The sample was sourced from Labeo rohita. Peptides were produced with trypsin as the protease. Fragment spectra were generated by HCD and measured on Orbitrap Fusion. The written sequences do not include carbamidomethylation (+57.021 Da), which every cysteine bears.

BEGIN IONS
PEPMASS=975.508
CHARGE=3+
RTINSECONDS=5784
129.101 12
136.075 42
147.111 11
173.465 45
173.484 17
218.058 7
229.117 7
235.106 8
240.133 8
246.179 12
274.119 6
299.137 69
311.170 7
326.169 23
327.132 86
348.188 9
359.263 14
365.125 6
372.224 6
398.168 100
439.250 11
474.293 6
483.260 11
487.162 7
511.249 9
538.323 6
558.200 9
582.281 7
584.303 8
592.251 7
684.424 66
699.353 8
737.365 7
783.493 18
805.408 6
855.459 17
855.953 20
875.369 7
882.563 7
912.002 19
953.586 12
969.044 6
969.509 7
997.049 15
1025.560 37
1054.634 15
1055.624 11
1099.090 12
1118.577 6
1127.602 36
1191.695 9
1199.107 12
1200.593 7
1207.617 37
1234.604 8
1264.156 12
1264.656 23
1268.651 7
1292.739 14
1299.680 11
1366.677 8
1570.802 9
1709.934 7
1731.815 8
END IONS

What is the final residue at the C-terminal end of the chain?
K, that is, lysine.

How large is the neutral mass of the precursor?
2923.502 Da, obtained as 3 × (m/z − 1.00728).

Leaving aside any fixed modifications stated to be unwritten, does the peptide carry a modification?
No reportable modification.

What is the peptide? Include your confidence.
YYALCGFGGILSCGITHTAVVPLDLVK
Reliability: 99%

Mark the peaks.
y1-H2O = 129.101 | immonium Y = 136.075 | y1 = 147.111 | internal CG = 218.058 | internal LD = 229.117 | internal YA = 235.106 | y2 = 246.179 | internal LC = 274.119 | a2 = 299.137 | internal PLD = 326.169 | b2 = 327.132 | internal YAL = 348.188 | y3 = 359.263 | internal CGF = 365.125 | b3 = 398.168 | internal PLDL = 439.250 | y4 = 474.293 | b4 = 511.249 | y6 = 684.424 | y7 = 783.493 | y16 2+ = 855.459 | y16 2+ M+1 = 855.953 | b7 = 875.369 | y8 = 882.563 | y17 2+ = 912.002 | y9 = 953.586 | parent-H2O 3+ = 969.509 | y19 2+ = 997.049 | y20 2+ = 1025.560 | y10 = 1054.634 | y21 2+ = 1099.090 | y22 2+ = 1127.602 | y11 = 1191.695 | y23-NH3 2+ = 1199.107 | y23 2+ = 1207.617 | y24 2+ = 1264.156 | y24 2+ M+1 = 1264.656 | y12 = 1292.739 | y25 2+ = 1299.680 | y16 = 1709.934

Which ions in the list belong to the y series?
y1, y2, y3, y4, y6, y7, y8, y9, y10, y11, y12, y16, y17, y19, y20, y21, y22, y23, y24 and y25.

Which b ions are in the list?
b2, b3, b4 and b7.